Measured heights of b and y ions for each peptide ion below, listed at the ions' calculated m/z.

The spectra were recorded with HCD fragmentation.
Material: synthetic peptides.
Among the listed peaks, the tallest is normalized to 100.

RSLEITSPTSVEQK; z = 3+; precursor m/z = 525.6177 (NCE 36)
-----
486.267  100 [b4]
788.415  40 [y7]
599.351  39 [b5]
590.314  22 [y5]
691.362  22 [y6]
394.711  21 [y7++]
787.431  16 [b7]
700.399  15 [b6]
357.224  11 [b3]
275.171  10 [y2]
404.214  10 [y3]
875.447  10 [y8]
147.113  7 [y1]
350.703  7 [b6++]
503.282  6 [y4]
976.495  4 [y9]
244.140  1 [b2]
-----

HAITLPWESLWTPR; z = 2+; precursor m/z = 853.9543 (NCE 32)
-----
1171.589  100 [y9]
209.103  90 [b2]
1385.721  32 [y11]
1498.805  26 [y12]
322.187  25 [b3]
423.235  23 [b4]
536.319  17 [b5]
1284.674  15 [y10]
1569.842  11 [y13]
759.415  10 [y6]
272.172  8 [y2]
175.119  5 [y1]
373.219  4 [y3]
888.457  4 [y7]
1074.537  4 [y8]
559.299  3 [y4]
586.298  3 [y9++]
672.383  2 [y5]
-----

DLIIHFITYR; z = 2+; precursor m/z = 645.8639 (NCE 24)
-----
836.441  100 [y6]
342.202  71 [b3]
475.266  58 [y7++]
699.382  57 [y5]
949.525  54 [y7]
418.724  48 [y6++]
531.808  44 [y8++]
229.118  40 [b2]
588.350  24 [y9++]
592.345  24 [b5]
552.314  21 [y4]
455.286  16 [b4]
439.230  14 [y3]
739.414  13 [b6]
1062.609  10 [y8]
852.498  8 [b7]
175.119  7 [y1]
338.182  5 [y2]
953.545  2 [b8]
-----

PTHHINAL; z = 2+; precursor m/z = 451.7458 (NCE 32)
-----
350.680  100 [b6++]
473.226  62 [b4]
132.102  43 [y1]
386.198  26 [b7++]
700.353  26 [b6]
203.139  23 [y2]
586.310  23 [b5]
336.167  19 [b3]
293.658  16 [b5++]
771.390  16 [b7]
567.325  13 [y5]
199.108  11 [b2]
805.432  11 [y7]
704.384  10 [y6]
237.116  9 [b4++]
317.182  4 [y3]
403.219  1 [y7++]
-----

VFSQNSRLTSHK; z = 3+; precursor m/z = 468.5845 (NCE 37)
-----
579.305  100 [y10++]
147.113  45 [y1]
652.839  42 [y11++]
284.172  32 [y2]
942.512  31 [y8]
247.144  23 [b2]
371.204  15 [y3]
828.469  13 [y7]
471.759  12 [y8++]
472.251  12 [y4]
535.789  12 [y9++]
585.336  6 [y5]
1070.570  6 [y9]
1157.602  5 [y10]
414.738  3 [y7++]
741.437  3 [y6]
-----

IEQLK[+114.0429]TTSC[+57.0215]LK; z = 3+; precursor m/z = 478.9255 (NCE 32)
-----
709.355  100 [y6]
608.307  59 [y5]
371.193  51 [b3]
507.260  50 [y4]
243.134  37 [b2]
420.228  18 [y3]
147.113  17 [y1]
484.277  17 [b4]
260.197  15 [y2]
476.250  14 [y7++]
951.493  12 [y7]
532.792  10 [y8++]
1064.577  7 [y8]
363.711  1 [b5++]
596.821  1 [y9++]
726.414  1 [b5]
-----

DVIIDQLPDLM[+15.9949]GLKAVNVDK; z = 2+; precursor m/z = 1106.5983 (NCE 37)
-----
328.187  100 [b3]
215.103  91 [b2]
441.271  18 [b4]
773.452  17 [y7]
262.140  16 [y2]
475.251  16 [y4]
645.357  15 [y6]
943.557  12 [y9]
1415.756  11 [y13]
556.298  9 [b5]
574.320  9 [y5]
1090.593  9 [y10]
797.440  8 [b7]
147.113  7 [y1]
361.208  7 [y3]
708.382  6 [y13++]
684.356  5 [b6]
1203.677  4 [y11]
886.536  3 [y8]
1318.703  3 [y12]
1269.640  2 [b11]
-----

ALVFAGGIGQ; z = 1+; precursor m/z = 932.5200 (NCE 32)
-----
284.197  100 [b3]
204.098  84 [y2]
616.345  80 [b7]
185.128  47 [b2]
147.076  31 [y1]
431.225  24 [y5]
431.265  19 [b4]
317.182  18 [y3]
502.262  17 [y6]
559.324  17 [b6]
649.330  14 [y7]
729.429  12 [b8]
374.203  8 [y4]
-----

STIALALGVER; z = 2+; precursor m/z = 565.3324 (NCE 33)
-----
828.494  100 [y8]
644.373  94 [y6]
757.457  84 [y7]
460.251  56 [y4]
573.336  47 [y5]
941.578  25 [y9]
373.208  24 [b4]
302.171  18 [b3]
189.087  17 [b2]
175.119  14 [y1]
403.230  5 [y3]
304.162  4 [y2]
486.292  3 [b5]
557.329  3 [b6]
379.232  2 [y7++]
-----

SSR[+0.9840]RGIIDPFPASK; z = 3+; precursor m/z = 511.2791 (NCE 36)
-----
402.235  100 [y4]
646.356  42 [y6]
658.363  27 [b6]
234.145  22 [y2]
549.303  15 [y5]
886.474  15 [b8]
323.682  13 [y6++]
545.279  9 [b5]
761.383  9 [y7]
305.182  8 [y3]
147.113  6 [y1]
175.071  5 [b2]
771.447  5 [b7]
201.621  2 [y4++]
329.685  2 [b6++]
443.741  2 [b8++]
488.258  2 [b4]
614.328  2 [b11++]
874.467  2 [y8]
381.195  1 [y7++]
-----

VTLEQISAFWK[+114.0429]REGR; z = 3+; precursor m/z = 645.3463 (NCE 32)
-----
867.458  100 [y13++]
810.916  94 [y12++]
746.394  70 [y11++]
917.982  50 [y14++]
625.823  43 [y9++]
682.365  38 [y10++]
201.123  19 [b2]
175.119  7 [y1]
232.140  7 [y2]
582.307  7 [y8++]
546.789  4 [y7++]
443.250  3 [b4]
473.254  2 [y6++]
571.309  2 [b5]
361.183  1 [y3]
-----

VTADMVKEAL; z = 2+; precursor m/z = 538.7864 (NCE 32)
-----
201.123  100 [b2]
460.277  86 [y4]
876.450  77 [y8]
805.412  55 [y7]
132.102  43 [y1]
977.497  39 [y9]
690.385  30 [y6]
518.228  26 [b5]
387.187  19 [b4]
203.139  15 [y2]
945.471  12 [b9]
874.434  10 [b8]
617.296  6 [b6]
332.182  4 [y3]
489.252  4 [y9++]
-----